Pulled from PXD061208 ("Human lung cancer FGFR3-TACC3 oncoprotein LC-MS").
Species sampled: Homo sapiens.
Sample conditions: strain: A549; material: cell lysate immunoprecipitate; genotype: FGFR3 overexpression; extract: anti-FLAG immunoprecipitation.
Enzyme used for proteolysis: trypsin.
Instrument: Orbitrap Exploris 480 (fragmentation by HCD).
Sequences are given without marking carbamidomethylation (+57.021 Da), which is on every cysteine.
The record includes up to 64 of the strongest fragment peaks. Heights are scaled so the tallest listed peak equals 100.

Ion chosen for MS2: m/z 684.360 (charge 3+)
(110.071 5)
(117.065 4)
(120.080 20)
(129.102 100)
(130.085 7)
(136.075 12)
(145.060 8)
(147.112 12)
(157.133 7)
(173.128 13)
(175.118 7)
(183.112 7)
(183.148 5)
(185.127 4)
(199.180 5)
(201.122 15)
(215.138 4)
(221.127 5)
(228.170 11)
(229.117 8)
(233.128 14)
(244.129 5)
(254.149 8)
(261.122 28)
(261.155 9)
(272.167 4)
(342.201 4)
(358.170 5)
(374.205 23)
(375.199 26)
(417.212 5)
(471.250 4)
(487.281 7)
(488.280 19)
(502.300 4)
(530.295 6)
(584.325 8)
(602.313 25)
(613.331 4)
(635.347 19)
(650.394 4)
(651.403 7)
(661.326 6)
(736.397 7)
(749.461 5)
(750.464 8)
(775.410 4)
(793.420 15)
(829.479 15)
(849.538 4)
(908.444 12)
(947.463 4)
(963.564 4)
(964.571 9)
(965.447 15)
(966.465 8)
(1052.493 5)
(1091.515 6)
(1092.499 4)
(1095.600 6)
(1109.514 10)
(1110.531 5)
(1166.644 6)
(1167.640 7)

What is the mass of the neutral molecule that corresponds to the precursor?
Neutral mass: 2050.058 Da; formula: (m/z − 1.00728) × 3.

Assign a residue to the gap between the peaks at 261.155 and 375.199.
The gap comes to 114.044. The residue that fits is asparagine (N), residue mass 114.043.

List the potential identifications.
VKPYIIDLGSGN(deam)GTFLNNK (99%)

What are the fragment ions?
y1 = 147.112; y2 = 261.155; y3 = 375.199; y5 = 635.347; y6 = 736.397; y7 = 793.420; y8 = 908.444; y10 = 1052.493; y11 = 1109.514; b2 = 228.170; b4 = 488.280; b7 = 829.479; y1-H2O = 129.102; y1-NH3 = 130.085; y2-NH3 = 244.129; y3-NH3 = 358.170; y4-NH3 = 471.250; y7-H2O = 775.410; y9-H2O = 947.463; y11-H2O = 1091.515; y11-NH3 = 1092.499; IID internal = 342.201; PYI internal = 374.205; KPYI internal = 502.300; PYIID internal = 602.313; imm F = 120.080; imm Y = 136.075

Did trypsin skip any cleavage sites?
Missed sites: 0.

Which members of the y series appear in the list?
y1, y2, y3, y5, y6, y7, y8, y10 and y11.

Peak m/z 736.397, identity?
Peak m/z 736.397 -> y6: the last 6 residues (TFLNNK), charge 1+.